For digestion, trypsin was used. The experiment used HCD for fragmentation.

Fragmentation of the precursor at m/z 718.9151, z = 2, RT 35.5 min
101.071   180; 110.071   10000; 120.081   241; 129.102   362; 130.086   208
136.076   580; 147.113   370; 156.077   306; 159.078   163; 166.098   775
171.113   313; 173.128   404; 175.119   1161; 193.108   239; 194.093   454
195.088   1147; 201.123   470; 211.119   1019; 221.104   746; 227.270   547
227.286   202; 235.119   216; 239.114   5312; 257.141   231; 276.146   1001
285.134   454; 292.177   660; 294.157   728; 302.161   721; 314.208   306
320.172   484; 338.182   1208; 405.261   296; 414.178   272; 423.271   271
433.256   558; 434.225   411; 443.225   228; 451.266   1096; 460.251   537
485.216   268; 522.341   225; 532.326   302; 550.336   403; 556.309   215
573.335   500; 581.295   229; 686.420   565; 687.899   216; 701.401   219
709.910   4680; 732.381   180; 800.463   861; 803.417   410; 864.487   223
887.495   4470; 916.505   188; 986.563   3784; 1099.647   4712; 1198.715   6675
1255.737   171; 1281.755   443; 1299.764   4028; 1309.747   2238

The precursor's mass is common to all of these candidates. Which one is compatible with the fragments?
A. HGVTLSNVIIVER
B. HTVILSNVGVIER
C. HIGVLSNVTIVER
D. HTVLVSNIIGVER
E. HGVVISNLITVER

D (HTVLVSNIIGVER). Matching the b and y ions to the spectrum gives 4 for A, 11 for B, 2 for C, 15 for D and 4 for E.

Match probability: 99%
Fragment ions: 110.071: immonium H | 1198.715: y11 | 239.114: b2 | 1099.647: y10 | 709.910: prec-H2O++ | 887.495: y8 | 1299.764: y12 | 986.563: y9 | 338.182: b3 | 175.119: y1 | 451.266: b4 | 211.119: a2 | 800.463: y7 | 221.104: b2-H2O | 686.420: y6 | 433.256: b4-H2O | 460.251: y4 | 573.335: y5 | 320.172: b3-H2O | 201.123: int(TV) | 1281.755: y12-H2O | 173.128: int(TV-CO) | 550.336: b5 | 171.113: int(IG) | 314.208: int(TVL) | 532.326: b5-H2O | 423.271: a4 | 443.225: y4-NH3 | 522.341: a5 | 864.487: b8 | 556.309: y5-NH3